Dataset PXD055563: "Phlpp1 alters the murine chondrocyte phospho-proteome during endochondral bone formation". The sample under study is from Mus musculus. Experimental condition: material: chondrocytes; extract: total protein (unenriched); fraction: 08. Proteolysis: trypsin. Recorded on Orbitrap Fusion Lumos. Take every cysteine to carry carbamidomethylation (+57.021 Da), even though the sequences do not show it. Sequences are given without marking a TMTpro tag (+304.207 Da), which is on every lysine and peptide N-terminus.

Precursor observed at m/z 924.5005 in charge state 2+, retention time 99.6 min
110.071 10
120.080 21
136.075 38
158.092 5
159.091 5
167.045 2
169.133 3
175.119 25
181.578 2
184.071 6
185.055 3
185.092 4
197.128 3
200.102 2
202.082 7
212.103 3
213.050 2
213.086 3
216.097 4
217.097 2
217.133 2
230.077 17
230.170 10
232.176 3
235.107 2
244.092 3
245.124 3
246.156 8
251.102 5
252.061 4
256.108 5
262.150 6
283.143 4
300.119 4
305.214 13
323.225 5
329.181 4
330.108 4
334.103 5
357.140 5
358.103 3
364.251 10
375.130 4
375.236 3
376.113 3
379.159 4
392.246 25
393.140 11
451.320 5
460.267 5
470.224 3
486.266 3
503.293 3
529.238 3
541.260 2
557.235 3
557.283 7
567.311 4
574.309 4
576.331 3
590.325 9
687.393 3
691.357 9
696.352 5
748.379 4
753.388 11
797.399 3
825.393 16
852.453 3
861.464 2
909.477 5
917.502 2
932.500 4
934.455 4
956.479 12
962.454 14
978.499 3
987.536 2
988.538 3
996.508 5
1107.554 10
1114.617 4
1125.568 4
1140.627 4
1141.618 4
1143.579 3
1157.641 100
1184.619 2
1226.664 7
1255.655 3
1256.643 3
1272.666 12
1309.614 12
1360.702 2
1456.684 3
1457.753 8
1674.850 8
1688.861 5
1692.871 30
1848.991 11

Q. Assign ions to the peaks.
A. 158.092 -> y1-17, 159.091 -> immonium W, 175.119 -> y1, 300.119 -> internal PSN[+0.9840], 305.214 -> whole tag, 329.181 -> internal TLN, 357.140 -> internal PSN[+0.9840]G, 364.251 -> a1, 392.246 -> b1, 460.267 -> y3, 470.224 -> internal PSN[+0.9840]GL, 541.260 -> internal PSN[+0.9840]GLA, 557.283 -> y4-17, 574.309 -> y4, 576.331 -> b3, 687.393 -> y5, 691.357 -> b4, 748.379 -> b5, 861.464 -> b6, 932.500 -> b7, 987.536 -> y8, 1157.641 -> y10, 1272.666 -> y11

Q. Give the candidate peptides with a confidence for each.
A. SPSN[+0.9840]GLAQTLNWVR
Assignment confidence: 99%

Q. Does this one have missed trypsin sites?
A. No, none.

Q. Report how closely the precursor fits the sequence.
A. Against the calculated m/z of 924.5004, the error is +0.1 ppm.

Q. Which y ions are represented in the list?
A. y1, y3, y4, y5, y8, y10 and y11.

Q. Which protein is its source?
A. Lipase maturation factor 2 (Lmf2, Q8C3X8), residues 613 to 626.